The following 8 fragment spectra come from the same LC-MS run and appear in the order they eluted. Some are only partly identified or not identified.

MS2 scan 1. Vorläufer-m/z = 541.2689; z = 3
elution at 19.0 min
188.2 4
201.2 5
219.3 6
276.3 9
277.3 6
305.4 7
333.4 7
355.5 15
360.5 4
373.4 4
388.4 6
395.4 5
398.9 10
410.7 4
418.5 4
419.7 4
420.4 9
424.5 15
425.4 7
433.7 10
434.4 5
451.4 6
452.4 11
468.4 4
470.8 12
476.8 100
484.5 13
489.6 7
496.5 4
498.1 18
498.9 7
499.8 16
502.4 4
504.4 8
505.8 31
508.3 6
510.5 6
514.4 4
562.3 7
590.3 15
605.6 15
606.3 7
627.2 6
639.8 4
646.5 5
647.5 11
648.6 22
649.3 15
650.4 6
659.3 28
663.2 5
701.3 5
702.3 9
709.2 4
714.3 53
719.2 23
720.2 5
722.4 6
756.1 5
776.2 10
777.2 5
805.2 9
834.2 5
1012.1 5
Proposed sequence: not identified

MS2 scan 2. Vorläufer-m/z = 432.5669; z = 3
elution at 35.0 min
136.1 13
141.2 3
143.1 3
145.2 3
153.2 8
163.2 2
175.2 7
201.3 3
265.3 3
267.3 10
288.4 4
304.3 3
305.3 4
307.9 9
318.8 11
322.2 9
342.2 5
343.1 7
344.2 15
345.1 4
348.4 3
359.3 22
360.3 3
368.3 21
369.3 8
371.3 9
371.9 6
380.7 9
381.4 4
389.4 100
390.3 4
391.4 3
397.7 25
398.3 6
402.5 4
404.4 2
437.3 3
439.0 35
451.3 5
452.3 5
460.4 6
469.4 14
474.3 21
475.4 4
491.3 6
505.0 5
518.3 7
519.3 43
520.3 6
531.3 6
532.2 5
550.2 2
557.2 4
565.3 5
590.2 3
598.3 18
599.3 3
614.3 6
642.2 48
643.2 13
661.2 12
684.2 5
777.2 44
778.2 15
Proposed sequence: (itraq8)-DVMQETLR, uncertain; alternatively (itraq8)-RGGGGGGGGGFR, outside chance
Different peptides fit this precursor.
Peaks accounted for (first sequence):
136.1 13 [unassigned]
141.2 3 [unassigned]
143.1 3 [unassigned]
145.2 3 [unassigned]
153.2 8 [unassigned]
163.2 2 [unassigned]
175.2 7 [y_1]
201.3 3 [unassigned]
265.3 3 [unassigned]
267.3 10 [unassigned]
288.4 4 [unassigned]
304.3 3 [unassigned]
305.3 4 [unassigned]
307.9 9 [unassigned]
318.8 11 [unassigned]
322.2 9 [unassigned]
342.2 5 [unassigned]
343.1 7 [unassigned]
344.2 15 [unassigned]
345.1 4 [unassigned]
348.4 3 [unassigned]
359.3 22 [unassigned]
360.3 3 [unassigned]
368.3 21 [unassigned]
369.3 8 [unassigned]
371.3 9 [unassigned]
371.9 6 [unassigned]
380.7 9 [unassigned]
381.4 4 [unassigned]
389.4 100 [y_6(2+) or y_3]
390.3 4 [unassigned]
391.4 3 [unassigned]
397.7 25 [unassigned]
398.3 6 [unassigned]
402.5 4 [unassigned]
404.4 2 [unassigned]
437.3 3 [unassigned]
439.0 35 [y_7(2+)]
451.3 5 [unassigned]
452.3 5 [unassigned]
460.4 6 [unassigned]
469.4 14 [unassigned]
474.3 21 [unassigned]
475.4 4 [unassigned]
491.3 6 [unassigned]
505.0 5 [unassigned]
518.3 7 [y_4]
519.3 43 [b_2]
520.3 6 [b_2 M+1]
531.3 6 [unassigned]
532.2 5 [unassigned]
550.2 2 [unassigned]
557.2 4 [unassigned]
565.3 5 [unassigned]
590.2 3 [unassigned]
598.3 18 [unassigned]
599.3 3 [unassigned]
614.3 6 [unassigned]
642.2 48 [unassigned]
643.2 13 [unassigned]
661.2 12 [unassigned]
684.2 5 [unassigned]
777.2 44 [y_6]
778.2 15 [unassigned]

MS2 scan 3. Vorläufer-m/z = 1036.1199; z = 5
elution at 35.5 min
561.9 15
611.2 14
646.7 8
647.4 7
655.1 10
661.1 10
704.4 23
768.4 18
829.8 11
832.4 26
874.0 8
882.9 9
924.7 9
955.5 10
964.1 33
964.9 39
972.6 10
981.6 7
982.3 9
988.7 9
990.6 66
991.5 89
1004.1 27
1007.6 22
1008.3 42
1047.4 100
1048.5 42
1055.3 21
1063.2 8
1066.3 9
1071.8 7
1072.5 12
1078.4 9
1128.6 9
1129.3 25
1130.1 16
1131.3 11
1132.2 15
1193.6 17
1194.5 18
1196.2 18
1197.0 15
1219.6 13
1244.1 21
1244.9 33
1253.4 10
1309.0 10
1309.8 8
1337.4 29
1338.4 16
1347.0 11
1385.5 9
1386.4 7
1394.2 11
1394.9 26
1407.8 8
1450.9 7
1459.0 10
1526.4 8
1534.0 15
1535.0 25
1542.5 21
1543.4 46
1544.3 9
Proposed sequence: none found

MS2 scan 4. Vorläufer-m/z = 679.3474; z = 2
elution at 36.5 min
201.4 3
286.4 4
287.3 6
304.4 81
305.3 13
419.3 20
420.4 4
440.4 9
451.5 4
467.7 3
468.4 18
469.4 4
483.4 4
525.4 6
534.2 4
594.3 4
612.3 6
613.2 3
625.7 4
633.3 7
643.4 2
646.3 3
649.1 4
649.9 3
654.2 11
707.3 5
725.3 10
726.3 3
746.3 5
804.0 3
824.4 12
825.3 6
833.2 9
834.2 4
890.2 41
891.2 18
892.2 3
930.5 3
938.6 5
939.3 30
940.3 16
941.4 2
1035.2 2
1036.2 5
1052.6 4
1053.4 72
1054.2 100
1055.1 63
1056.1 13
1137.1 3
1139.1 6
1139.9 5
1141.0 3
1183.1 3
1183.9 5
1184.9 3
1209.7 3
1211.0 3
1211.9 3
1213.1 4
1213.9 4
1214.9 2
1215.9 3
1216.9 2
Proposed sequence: (itraq8)-YGSIVDDER, secure
Theoretical neutral mass: 1356.6828 Da
Peaks accounted for:
201.4 3 [unassigned]
286.4 4 [unassigned]
287.3 6 [unassigned]
304.4 81 [y_2]
305.3 13 [unassigned]
419.3 20 [y_3]
420.4 4 [y_3 M+1]
440.4 9 [a_1]
451.5 4 [unassigned]
467.7 3 [unassigned]
468.4 18 [b_1]
469.4 4 [b_1 M+1]
483.4 4 [unassigned]
525.4 6 [b_2]
534.2 4 [y_4]
594.3 4 [b_3-H2O]
612.3 6 [b_3]
613.2 3 [b_3 M+1]
625.7 4 [unassigned]
633.3 7 [y_5]
643.4 2 [unassigned]
646.3 3 [unassigned]
649.1 4 [unassigned]
649.9 3 [unassigned]
654.2 11 [unassigned]
707.3 5 [b_4-H2O]
725.3 10 [b_4]
726.3 3 [b_4 M+1]
746.3 5 [y_6]
804.0 3 [unassigned]
824.4 12 [b_5]
825.3 6 [b_5 M+1]
833.2 9 [y_7]
834.2 4 [y_7 M+1]
890.2 41 [y_8]
891.2 18 [y_8 M+1]
892.2 3 [unassigned]
930.5 3 [unassigned]
938.6 5 [unassigned]
939.3 30 [b_6]
940.3 16 [b_6 M+1]
941.4 2 [unassigned]
1035.2 2 [unassigned]
1036.2 5 [unassigned]
1052.6 4 [unassigned]
1053.4 72 [unassigned]
1054.2 100 [b_7]
1055.1 63 [b_7 M+1]
1056.1 13 [unassigned]
1137.1 3 [unassigned]
1139.1 6 [unassigned]
1139.9 5 [unassigned]
1141.0 3 [unassigned]
1183.1 3 [unassigned]
1183.9 5 [unassigned]
1184.9 3 [unassigned]
1209.7 3 [unassigned]
1211.0 3 [unassigned]
1211.9 3 [unassigned]
1213.1 4 [unassigned]
1213.9 4 [unassigned]
1214.9 2 [unassigned]
1215.9 3 [unassigned]
1216.9 2 [unassigned]

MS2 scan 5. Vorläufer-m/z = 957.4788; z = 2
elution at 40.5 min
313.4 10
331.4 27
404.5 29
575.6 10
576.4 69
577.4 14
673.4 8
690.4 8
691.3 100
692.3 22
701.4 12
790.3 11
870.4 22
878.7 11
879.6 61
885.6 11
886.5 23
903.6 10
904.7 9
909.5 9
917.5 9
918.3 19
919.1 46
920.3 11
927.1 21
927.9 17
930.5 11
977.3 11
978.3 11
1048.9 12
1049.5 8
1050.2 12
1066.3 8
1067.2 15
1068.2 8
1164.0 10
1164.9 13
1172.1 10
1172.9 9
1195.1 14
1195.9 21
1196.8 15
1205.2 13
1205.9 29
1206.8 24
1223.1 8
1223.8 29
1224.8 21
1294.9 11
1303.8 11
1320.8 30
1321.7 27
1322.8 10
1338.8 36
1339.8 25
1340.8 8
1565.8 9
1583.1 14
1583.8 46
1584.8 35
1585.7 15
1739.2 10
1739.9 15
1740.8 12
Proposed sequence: (itraq8)-VGDDVEFEVSSDRR, secure
Theoretical neutral mass: 1912.9433 Da
Peaks accounted for:
313.4 10 [y_2-H2O]
331.4 27 [y_2]
404.5 29 [b_1]
575.6 10 [unassigned]
576.4 69 [b_3]
577.4 14 [b_3 M+1]
673.4 8 [b_4-H2O]
690.4 8 [unassigned]
691.3 100 [b_4]
692.3 22 [b_4 M+1]
701.4 12 [unassigned]
790.3 11 [b_5]
870.4 22 [unassigned]
878.7 11 [unassigned]
879.6 61 [unassigned]
885.6 11 [unassigned]
886.5 23 [unassigned]
903.6 10 [unassigned]
904.7 9 [unassigned]
909.5 9 [unassigned]
917.5 9 [unassigned]
918.3 19 [unassigned]
919.1 46 [unassigned]
920.3 11 [unassigned]
927.1 21 [unassigned]
927.9 17 [unassigned]
930.5 11 [unassigned]
977.3 11 [unassigned]
978.3 11 [unassigned]
1048.9 12 [unassigned]
1049.5 8 [unassigned]
1050.2 12 [unassigned]
1066.3 8 [unassigned]
1067.2 15 [unassigned]
1068.2 8 [unassigned]
1164.0 10 [unassigned]
1164.9 13 [unassigned]
1172.1 10 [unassigned]
1172.9 9 [unassigned]
1195.1 14 [unassigned]
1195.9 21 [b_8]
1196.8 15 [b_8 M+1]
1205.2 13 [unassigned]
1205.9 29 [unassigned]
1206.8 24 [unassigned]
1223.1 8 [unassigned]
1223.8 29 [y_10]
1224.8 21 [y_10 M+1]
1294.9 11 [b_9]
1303.8 11 [unassigned]
1320.8 30 [y_11-H2O]
1321.7 27 [y_11-H2O M+1]
1322.8 10 [unassigned]
1338.8 36 [y_11]
1339.8 25 [y_11 M+1]
1340.8 8 [unassigned]
1565.8 9 [b_12-H2O]
1583.1 14 [unassigned]
1583.8 46 [b_12]
1584.8 35 [b_12 M+1]
1585.7 15 [unassigned]
1739.2 10 [unassigned]
1739.9 15 [b_13]
1740.8 12 [b_13 M+1]

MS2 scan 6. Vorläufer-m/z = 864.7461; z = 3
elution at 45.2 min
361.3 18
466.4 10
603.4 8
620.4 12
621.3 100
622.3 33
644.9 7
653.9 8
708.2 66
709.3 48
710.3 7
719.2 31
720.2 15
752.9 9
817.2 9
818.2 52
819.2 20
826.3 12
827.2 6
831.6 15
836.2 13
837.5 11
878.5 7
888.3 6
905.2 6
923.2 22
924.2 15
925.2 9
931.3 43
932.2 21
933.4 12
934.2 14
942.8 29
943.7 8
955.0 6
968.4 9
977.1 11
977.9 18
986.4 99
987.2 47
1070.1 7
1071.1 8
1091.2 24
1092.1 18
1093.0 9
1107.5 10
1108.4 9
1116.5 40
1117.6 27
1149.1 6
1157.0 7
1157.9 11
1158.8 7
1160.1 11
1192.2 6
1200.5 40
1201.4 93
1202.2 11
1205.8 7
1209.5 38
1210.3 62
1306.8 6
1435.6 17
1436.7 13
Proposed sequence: (itraq8)-DAEVVLC(cam)GGTESM(ox)SQSPYSVR, secure
Theoretical neutral mass: 2591.2150 Da
Peaks accounted for:
361.3 18 [y_3]
466.4 10 [b_6(2+)]
603.4 8 [unassigned]
620.4 12 [unassigned]
621.3 100 [y_5]
622.3 33 [y_5 M+1]
644.9 7 [b_10-H2O(2+)]
653.9 8 [b_10(2+)]
708.2 66 [y_6]
709.3 48 [unassigned]
710.3 7 [unassigned]
719.2 31 [b_4]
720.2 15 [b_4 M+1]
752.9 9 [b_12-H2O(2+)]
817.2 9 [unassigned]
818.2 52 [b_5]
819.2 20 [b_5 M+1]
826.3 12 [b_13-H2O(2+)]
827.2 6 [unassigned]
831.6 15 [y_15(2+)]
836.2 13 [y_7]
837.5 11 [unassigned]
878.5 7 [unassigned]
888.3 6 [y_16(2+)]
905.2 6 [y_8-H2O]
923.2 22 [y_8]
924.2 15 [y_8 M+1]
925.2 9 [unassigned]
931.3 43 [b_6]
932.2 21 [b_6 M+1]
933.4 12 [unassigned]
934.2 14 [unassigned]
942.8 29 [b_15(2+)]
943.7 8 [unassigned]
955.0 6 [unassigned]
968.4 9 [unassigned]
977.1 11 [unassigned]
977.9 18 [unassigned]
986.4 99 [b_16(2+)]
987.2 47 [unassigned]
1070.1 7 [y_9]
1071.1 8 [unassigned]
1091.2 24 [unassigned]
1092.1 18 [unassigned]
1093.0 9 [unassigned]
1107.5 10 [b_18-H2O(2+)]
1108.4 9 [unassigned]
1116.5 40 [b_18(2+)]
1117.6 27 [unassigned]
1149.1 6 [unassigned]
1157.0 7 [unassigned]
1157.9 11 [unassigned]
1158.8 7 [unassigned]
1160.1 11 [b_19(2+)]
1192.2 6 [unassigned]
1200.5 40 [b_20-H2O(2+)]
1201.4 93 [unassigned]
1202.2 11 [unassigned]
1205.8 7 [unassigned]
1209.5 38 [b_20(2+)]
1210.3 62 [unassigned]
1306.8 6 [b_10]
1435.6 17 [b_11]
1436.7 13 [b_11 M+1]

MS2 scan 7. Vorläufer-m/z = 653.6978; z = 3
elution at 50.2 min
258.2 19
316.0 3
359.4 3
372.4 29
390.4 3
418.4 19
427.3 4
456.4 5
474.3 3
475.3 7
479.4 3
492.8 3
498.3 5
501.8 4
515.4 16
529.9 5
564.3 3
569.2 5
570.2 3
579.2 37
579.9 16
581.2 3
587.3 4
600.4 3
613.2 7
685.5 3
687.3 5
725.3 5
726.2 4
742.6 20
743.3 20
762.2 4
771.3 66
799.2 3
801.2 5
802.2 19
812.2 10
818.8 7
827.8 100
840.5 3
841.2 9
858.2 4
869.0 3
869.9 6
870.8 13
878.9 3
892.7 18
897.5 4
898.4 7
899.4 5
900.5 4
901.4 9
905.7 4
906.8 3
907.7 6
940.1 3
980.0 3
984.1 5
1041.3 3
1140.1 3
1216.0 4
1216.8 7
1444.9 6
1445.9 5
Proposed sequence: (itraq8)-LGPDDVTVDIDAIRR, secure
Theoretical neutral mass: 1958.0740 Da
Peaks accounted for:
258.2 19 [y_4(2+)]
316.0 3 [unassigned]
359.4 3 [unassigned]
372.4 29 [y_6(2+)]
390.4 3 [a_1]
418.4 19 [b_1]
427.3 4 [y_3-NH3]
456.4 5 [unassigned]
474.3 3 [unassigned]
475.3 7 [b_2]
479.4 3 [y_8(2+)]
492.8 3 [unassigned]
498.3 5 [y_4-NH3]
501.8 4 [b_7(2+)]
515.4 16 [y_4]
529.9 5 [y_9(2+)]
564.3 3 [unassigned]
569.2 5 [unassigned]
570.2 3 [unassigned]
579.2 37 [y_10(2+)]
579.9 16 [unassigned]
581.2 3 [unassigned]
587.3 4 [unassigned]
600.4 3 [unassigned]
613.2 7 [unassigned]
685.5 3 [unassigned]
687.3 5 [unassigned]
725.3 5 [unassigned]
726.2 4 [unassigned]
742.6 20 [y_13(2+)]
743.3 20 [unassigned]
762.2 4 [unassigned]
771.3 66 [y_14(2+)]
799.2 3 [unassigned]
801.2 5 [unassigned]
802.2 19 [b_5]
812.2 10 [unassigned]
818.8 7 [unassigned]
827.8 100 [unassigned]
840.5 3 [y_7-H2O]
841.2 9 [unassigned]
858.2 4 [unassigned]
869.0 3 [unassigned]
869.9 6 [unassigned]
870.8 13 [unassigned]
878.9 3 [unassigned]
892.7 18 [unassigned]
897.5 4 [unassigned]
898.4 7 [unassigned]
899.4 5 [unassigned]
900.5 4 [unassigned]
901.4 9 [b_6]
905.7 4 [unassigned]
906.8 3 [unassigned]
907.7 6 [unassigned]
940.1 3 [unassigned]
980.0 3 [unassigned]
984.1 5 [unassigned]
1041.3 3 [unassigned]
1140.1 3 [unassigned]
1216.0 4 [unassigned]
1216.8 7 [b_9]
1444.9 6 [b_11]
1445.9 5 [b_11 M+1]

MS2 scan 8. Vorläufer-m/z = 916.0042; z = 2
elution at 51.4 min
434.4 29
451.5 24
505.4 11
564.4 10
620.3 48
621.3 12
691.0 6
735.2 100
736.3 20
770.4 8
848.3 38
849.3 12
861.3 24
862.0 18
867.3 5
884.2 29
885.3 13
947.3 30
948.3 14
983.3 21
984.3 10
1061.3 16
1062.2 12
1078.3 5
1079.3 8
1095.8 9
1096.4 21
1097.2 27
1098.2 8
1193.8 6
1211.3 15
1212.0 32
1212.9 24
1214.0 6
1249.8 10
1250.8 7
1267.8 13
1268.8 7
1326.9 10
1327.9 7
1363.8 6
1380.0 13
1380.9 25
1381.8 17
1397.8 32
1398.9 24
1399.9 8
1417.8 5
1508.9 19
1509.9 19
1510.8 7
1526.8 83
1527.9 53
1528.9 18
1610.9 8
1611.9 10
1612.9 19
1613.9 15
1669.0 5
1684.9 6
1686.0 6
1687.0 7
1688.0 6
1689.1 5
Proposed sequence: (itraq8)-EAEDVYQAGIK(itraq8), uncertain
Peaks accounted for:
434.4 29 [b_1]
451.5 24 [y_1]
505.4 11 [b_2]
564.4 10 [y_2]
620.3 48 [unassigned]
621.3 12 [unassigned]
691.0 6 [unassigned]
735.2 100 [unassigned]
736.3 20 [unassigned]
770.4 8 [unassigned]
848.3 38 [b_5]
849.3 12 [b_5 M+1]
861.3 24 [unassigned]
862.0 18 [unassigned]
867.3 5 [unassigned]
884.2 29 [unassigned]
885.3 13 [unassigned]
947.3 30 [unassigned]
948.3 14 [unassigned]
983.3 21 [unassigned]
984.3 10 [unassigned]
1061.3 16 [unassigned]
1062.2 12 [unassigned]
1078.3 5 [unassigned]
1079.3 8 [unassigned]
1095.8 9 [unassigned]
1096.4 21 [unassigned]
1097.2 27 [unassigned]
1098.2 8 [unassigned]
1193.8 6 [b_8-NH3]
1211.3 15 [unassigned]
1212.0 32 [unassigned]
1212.9 24 [unassigned]
1214.0 6 [unassigned]
1249.8 10 [b_9-H2O]
1250.8 7 [unassigned]
1267.8 13 [b_9]
1268.8 7 [b_9 M+1]
1326.9 10 [y_9]
1327.9 7 [y_9 M+1]
1363.8 6 [b_10-NH3]
1380.0 13 [unassigned]
1380.9 25 [b_10 or y_10-NH3]
1381.8 17 [unassigned]
1397.8 32 [y_10]
1398.9 24 [y_10 M+1]
1399.9 8 [unassigned]
1417.8 5 [unassigned]
1508.9 19 [unassigned]
1509.9 19 [unassigned]
1510.8 7 [unassigned]
1526.8 83 [unassigned]
1527.9 53 [unassigned]
1528.9 18 [unassigned]
1610.9 8 [unassigned]
1611.9 10 [unassigned]
1612.9 19 [unassigned]
1613.9 15 [unassigned]
1669.0 5 [unassigned]
1684.9 6 [unassigned]
1686.0 6 [unassigned]
1687.0 7 [unassigned]
1688.0 6 [unassigned]
1689.1 5 [unassigned]

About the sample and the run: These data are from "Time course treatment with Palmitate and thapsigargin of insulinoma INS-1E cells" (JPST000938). Sample: Rattus rattus. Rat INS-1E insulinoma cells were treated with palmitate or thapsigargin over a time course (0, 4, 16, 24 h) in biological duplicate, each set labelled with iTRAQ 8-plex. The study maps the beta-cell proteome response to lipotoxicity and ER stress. Sample conditions: material: INS-1E insulinoma cells; strain: INS-1E. For digestion, trypsin was used. These are CID spectra acquired on LTQ Orbitrap Velos. Expect fragment mass errors of up to 0.5 m/z.